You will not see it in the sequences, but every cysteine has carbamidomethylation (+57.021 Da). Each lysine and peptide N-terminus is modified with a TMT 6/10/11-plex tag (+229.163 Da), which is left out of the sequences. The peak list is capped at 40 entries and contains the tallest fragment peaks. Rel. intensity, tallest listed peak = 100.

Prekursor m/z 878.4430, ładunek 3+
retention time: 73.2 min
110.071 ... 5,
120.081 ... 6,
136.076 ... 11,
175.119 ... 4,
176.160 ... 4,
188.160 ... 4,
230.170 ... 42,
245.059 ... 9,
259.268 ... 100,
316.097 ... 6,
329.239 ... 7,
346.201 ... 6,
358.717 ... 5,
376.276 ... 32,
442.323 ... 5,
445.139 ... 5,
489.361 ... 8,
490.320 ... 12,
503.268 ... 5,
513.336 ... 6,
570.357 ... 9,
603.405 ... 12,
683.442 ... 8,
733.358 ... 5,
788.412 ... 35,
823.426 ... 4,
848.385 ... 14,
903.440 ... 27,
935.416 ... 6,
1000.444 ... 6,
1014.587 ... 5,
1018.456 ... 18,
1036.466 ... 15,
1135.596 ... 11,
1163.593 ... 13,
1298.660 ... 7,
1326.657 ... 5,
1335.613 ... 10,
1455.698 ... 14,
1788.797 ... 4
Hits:
* TREGNDLFYEMSDSGVINK (low)
Peaks accounted for:
376.276  y1+
490.320  y2+
603.405  y3+
120.081  immonium F
136.076  immonium Y
230.170  tag ion

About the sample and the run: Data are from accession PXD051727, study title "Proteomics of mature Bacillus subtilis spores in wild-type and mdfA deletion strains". The specimen is from Bacillus subtilis PY79. The sample: strain: PY79; material: mature spores; extract: high pH reversed-phase peptide fraction; fraction: 2. Enzyme used for proteolysis: trypsin. Instrument | Orbitrap Fusion.